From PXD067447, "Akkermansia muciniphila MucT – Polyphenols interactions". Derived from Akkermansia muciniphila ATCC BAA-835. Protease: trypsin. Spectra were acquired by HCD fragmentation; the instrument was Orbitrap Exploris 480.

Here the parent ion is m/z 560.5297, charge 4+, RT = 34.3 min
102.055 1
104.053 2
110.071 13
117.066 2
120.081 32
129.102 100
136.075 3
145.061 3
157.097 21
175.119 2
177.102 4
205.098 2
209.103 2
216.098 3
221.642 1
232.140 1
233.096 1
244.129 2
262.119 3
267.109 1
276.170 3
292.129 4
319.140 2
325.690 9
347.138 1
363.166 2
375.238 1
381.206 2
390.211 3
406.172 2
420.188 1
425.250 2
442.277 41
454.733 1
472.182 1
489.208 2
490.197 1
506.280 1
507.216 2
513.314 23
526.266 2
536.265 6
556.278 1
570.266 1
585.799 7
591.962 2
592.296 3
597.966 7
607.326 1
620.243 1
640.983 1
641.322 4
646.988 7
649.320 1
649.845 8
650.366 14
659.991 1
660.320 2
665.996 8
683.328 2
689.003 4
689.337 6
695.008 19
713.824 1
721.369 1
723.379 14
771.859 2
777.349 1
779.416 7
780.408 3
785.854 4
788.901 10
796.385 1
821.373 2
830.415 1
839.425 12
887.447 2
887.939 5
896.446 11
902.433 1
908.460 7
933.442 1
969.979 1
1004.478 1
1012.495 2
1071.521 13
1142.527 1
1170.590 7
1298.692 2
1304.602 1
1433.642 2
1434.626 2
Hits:
  GVSGFNTMFKVYEEHAPLGR: very high
Modifications: none; Chemical formula: C101H151N27O29S; Theoretical neutral mass: 2238.0892 Da; Intensity explained: 88%; Bond coverage: 17 of 19; Protein: Enoyl-[acyl-carrier-protein] reductase [NADH] (Amuc_1642, B2UM18)
Labelled peaks: y1+ = 175.12; y2+ = 232.14; y4+ = 442.28; y4++ = 221.64; y5+ = 513.31; y6++ = 325.69; y7+ = 779.42; y7++ = 390.21; y8+ = 908.46; y8++ = 454.73; y9+ = 1071.52; y9++ = 536.27; y10+ = 1170.59; y10++ = 585.80; y11+ = 1298.69; y11++ = 649.85; y12++ = 723.38; y13++ = 788.90; y13+++ = 526.27; y14++ = 839.43; y15++ = 896.45; y15+++ = 597.97; y16++ = 969.98; y16+++ = 646.99; y17+++ = 666.00; y18+++ = 695.01; b2+ = 157.10; b3+ = 244.13; b18++ = 1004.48; b19+++ = 689.00; y4-NH3+ = 425.25; y7-H2O++ = 381.21; y14-H2O++ = 830.42; y15-H2O++ = 887.45; y15-NH3++ = 887.94; a2+ = 129.10; precursor-NH3++++ = 556.28; int. SG-CO = 117.07; int. SG = 145.06; int. GF-CO = 177.10; int. GF = 205.10; int. HA = 209.10; int. NT = 216.10; int. TM = 233.10; int. FN = 262.12; int. EH = 267.11; int. FK = 276.17; int. SGF = 292.13; int. GFN = 319.14; int. NTM = 347.14; int. FNT = 363.17; int. FKV = 375.24; int. SGFN = 406.17; int. GFNT = 420.19; int. MFKV = 506.28; Imm-E = 102.06; Imm-M = 104.05; Imm-H = 110.07; Imm-F = 120.08; Imm-Y = 136.08; b19+++ 13C = 689.34